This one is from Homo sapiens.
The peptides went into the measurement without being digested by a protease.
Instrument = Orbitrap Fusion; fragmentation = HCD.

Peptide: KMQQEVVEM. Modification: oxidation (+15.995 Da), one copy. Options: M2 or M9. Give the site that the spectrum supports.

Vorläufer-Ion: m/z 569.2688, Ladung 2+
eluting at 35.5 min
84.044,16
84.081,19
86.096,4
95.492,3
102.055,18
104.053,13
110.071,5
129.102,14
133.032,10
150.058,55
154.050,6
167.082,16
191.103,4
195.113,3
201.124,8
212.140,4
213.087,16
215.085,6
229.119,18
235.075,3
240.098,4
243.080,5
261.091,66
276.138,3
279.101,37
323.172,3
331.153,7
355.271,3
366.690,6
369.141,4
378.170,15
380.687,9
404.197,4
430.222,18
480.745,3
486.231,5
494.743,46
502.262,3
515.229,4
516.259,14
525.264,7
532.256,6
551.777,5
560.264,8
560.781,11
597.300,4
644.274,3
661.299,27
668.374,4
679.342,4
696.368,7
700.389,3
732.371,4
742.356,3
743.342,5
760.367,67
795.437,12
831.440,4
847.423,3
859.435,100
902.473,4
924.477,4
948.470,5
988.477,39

Localization to M2 is in line with y1 at 150.058, b6 at 760.367 and b7 at 859.435; localization to M9 is not. M2 carries the modification: KM[+15.9949]QQEVVEM.

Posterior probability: 0.99
Peak labels: y1 (150.06), y2 (279.10), y3 (378.17), b2 (276.14), b3 (404.20), b4 (532.26), b5 (661.30), b5^2 (331.15), b6 (760.37), b6^2 (380.69), b7 (859.44), b7^2 (430.22), b8 (988.48), b8^2 (494.74), y2-18 (261.09), b2-64 (212.14), b4-17 (515.23), b5-64 (597.30), b5-17 (644.27), b6-64 (696.37), b6-18 (742.36), b6-17 (743.34), b7-64 (795.44), b8-64 (924.48), b8-17^2 (486.23), a6 (732.37), a7 (831.44), precursor-18^2 (560.26), int EV-28 (201.12), int EV (229.12), Imm-E-18 (84.04), Imm-K-17 (84.08), Imm-E (102.06), Imm-M (104.05)
Probable co-eluting peptide: KLIDTEM[+15.9949]TTA, 2+, precursor 569.79. Ions: y2 (191.10), b3 (355.27), b6 (700.39), b7 (847.42), b8 (948.47)